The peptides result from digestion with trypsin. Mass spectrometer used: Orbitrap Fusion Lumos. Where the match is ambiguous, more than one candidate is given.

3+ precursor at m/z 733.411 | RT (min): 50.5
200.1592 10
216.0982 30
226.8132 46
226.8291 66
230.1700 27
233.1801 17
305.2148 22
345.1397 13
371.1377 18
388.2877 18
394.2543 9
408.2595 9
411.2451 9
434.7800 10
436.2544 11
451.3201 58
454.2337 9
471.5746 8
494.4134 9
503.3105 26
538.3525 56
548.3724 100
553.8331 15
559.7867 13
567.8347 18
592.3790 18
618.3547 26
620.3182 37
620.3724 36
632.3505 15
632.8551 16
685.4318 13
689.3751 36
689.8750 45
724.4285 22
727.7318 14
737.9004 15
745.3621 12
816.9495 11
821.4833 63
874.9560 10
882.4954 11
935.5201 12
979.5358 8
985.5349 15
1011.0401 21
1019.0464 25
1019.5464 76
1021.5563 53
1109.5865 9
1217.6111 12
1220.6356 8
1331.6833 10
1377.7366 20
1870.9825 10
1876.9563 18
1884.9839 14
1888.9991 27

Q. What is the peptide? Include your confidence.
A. {"(+304.21)-MK(+304.21)HEENPWSK(+304.21)": 0.99}

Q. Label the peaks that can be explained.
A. whole tag (305.2148), a1 (408.2595), y4(2+) (411.2451), b2(2+) (434.7800), b1 (436.2544), y1 (451.3201), b3(2+) (503.3105), y2 (538.3525), b4(2+) (567.8347), b5(2+) (632.3505), b5(2+) M+1 (632.8551), b6(2+) (689.3751), b6(2+) M+1 (689.8750), y3 (724.4285), p-NH3(3+) (727.7318), b7(2+) (737.9004), y4 (821.4833), y5 (935.5201), b6 (1377.7366)

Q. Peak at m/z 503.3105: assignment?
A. Peak at m/z 503.3105, assigned b3(2+): the first 3 residues (MKH), charge 2+.

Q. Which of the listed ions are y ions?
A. y1, y2, y3, y4 and y5.

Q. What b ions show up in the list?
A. b1, b2, b3, b4, b5, b6 and b7.

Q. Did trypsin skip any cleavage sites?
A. After K2; 1 in total.